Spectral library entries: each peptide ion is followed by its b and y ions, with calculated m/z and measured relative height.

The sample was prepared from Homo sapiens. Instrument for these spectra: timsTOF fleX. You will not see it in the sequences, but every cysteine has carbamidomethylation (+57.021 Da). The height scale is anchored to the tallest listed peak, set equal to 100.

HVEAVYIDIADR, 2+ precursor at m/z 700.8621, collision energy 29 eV
237.135   91 b2
361.183   58 y3
366.177   73 b3
474.267   43 y4
536.283   77 b5
699.346   51 b6
702.378   100 y6
812.430   41 b7
865.441   46 y7
964.510   49 y8
1035.547   32 y9
1164.589   29 y10
1263.658   11 y11

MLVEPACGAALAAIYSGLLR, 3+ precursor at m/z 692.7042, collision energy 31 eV
458.309   48 y4
473.243   100 b4
545.341   15 y5
708.404   76 y6
821.488   41 y7
892.525   56 y8
929.422   83 b9
963.562   14 y9
1000.459   74 b10
1076.646   27 y10
1255.617   83 b13

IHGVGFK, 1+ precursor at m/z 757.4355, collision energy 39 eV
294.181   23 y2
308.172   12 b3
351.203   45 y3
407.240   17 b4
450.271   11 y4
464.262   21 b5
507.293   100 y5
611.330   43 b6
644.352   20 y6

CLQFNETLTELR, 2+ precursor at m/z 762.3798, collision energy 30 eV
288.203   40 y2
402.181   100 b3
417.246   90 y3
518.293   81 y4
549.249   29 b4
631.377   67 y5
663.292   38 b5
732.425   71 y6
792.334   67 b6
861.468   29 y7
893.382   65 b7
975.511   81 y8
1006.466   42 b8
1122.579   64 y9
1250.638   80 y10
1349.641   9 b11

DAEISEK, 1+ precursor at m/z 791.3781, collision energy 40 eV
316.114   91 b3
363.187   70 y3
476.271   60 y4
516.230   47 b5
605.314   100 y5
645.273   67 b6

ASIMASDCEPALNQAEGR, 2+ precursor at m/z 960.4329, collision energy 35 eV
403.201   71 b4
474.238   69 b5
561.270   97 b6
674.322   9 y6
676.297   79 b7
787.406   33 y7
836.328   61 b8
955.496   100 y9
965.370   64 b9
1244.569   71 y11
1246.544   98 b12

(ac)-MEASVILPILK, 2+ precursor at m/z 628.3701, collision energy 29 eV
303.101   83 b2
374.138   65 b3
461.170   62 b4
470.334   96 y4
560.238   74 b5
583.418   80 y5
673.323   73 b6
696.502   100 y6
795.570   83 y7
882.602   60 y8
953.639   58 y9
1109.627   68 b10